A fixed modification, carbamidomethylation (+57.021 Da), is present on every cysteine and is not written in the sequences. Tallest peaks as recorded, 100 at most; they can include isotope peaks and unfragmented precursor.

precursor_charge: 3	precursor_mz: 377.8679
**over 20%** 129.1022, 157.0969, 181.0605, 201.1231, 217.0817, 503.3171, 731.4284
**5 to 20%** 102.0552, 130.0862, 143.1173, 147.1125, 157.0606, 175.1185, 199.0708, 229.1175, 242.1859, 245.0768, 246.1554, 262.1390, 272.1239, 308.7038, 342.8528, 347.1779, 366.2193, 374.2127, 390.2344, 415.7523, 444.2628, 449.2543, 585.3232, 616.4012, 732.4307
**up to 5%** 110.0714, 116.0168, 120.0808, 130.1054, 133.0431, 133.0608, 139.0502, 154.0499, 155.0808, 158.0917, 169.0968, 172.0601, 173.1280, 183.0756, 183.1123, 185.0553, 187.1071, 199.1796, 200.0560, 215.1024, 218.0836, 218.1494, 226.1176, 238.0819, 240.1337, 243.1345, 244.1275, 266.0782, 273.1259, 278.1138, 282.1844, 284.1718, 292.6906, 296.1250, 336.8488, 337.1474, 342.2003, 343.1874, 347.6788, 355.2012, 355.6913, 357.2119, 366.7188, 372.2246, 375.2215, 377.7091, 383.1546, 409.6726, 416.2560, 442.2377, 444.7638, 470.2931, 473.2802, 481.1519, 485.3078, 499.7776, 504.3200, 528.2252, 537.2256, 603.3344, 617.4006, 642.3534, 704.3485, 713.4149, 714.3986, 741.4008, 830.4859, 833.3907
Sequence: DEGVDLLKDK
Assignment confidence: almost certain, 99%
PTMs: none; Formula: C48H82N12O19; Theoretical neutral mass: 1130.5819 Da; Error: -0.0 ppm; Intensity explained: 60%; Residues whose order the peaks leave open: D1-E2
What each peak is:
  102.0552 imm(E)
  129.1022 y1-H2O
  130.0862 y1-NH3
  130.1054 y1-H2O iso1
  147.1125 y1
  187.1071 y3-NH3++
  217.0817 a2
  218.0836 a2 iso1
  244.1275 y2-H2O
  245.0768 b2
  262.1390 y2
  272.1239 int GVD
  273.1259 int GVD iso1
  308.7038 y5++
  342.2003 int DLL
  357.2119 y6-H2O++
  366.2193 y6++
  366.7188 y6++ iso1
  372.2246 y3-H2O
  383.1546 b4-H2O
  390.2344 y3
  415.7523 y7++
  416.2560 y7++ iso1
  444.2628 y8++
  444.7638 y8++ iso1
  470.2931 int DLLK
  485.3078 y4-H2O
  499.7776 y9-H2O++
  503.3171 y4
  504.3200 y4 iso1
  616.4012 y5
  617.4006 y5 iso1
  713.4149 y6-H2O
  714.3986 y6-NH3
  731.4284 y6
  732.4307 y6 iso1
Probable co-eluting peptide: VSLEACVQAR, 3+, precursor 378.20. Ions: y1 175.1185, y2 246.1554, y3 374.2127, y4 473.2802, y6 704.3485, y7 833.3907

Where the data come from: Organism(s): Marchantia polymorpha. Sample details: run type: fraction series; material: thallus with rhizoids; pooled conditions: Tak-1, Tak-2, Mpfer-1, Mpmri-1; extract: strong cation exchange fractionation; fraction: SCX fraction 6. Enzymatic digestion was performed using trypsin. Fragmentation was carried out by HCD, with Q Exactive Plus as the instrument.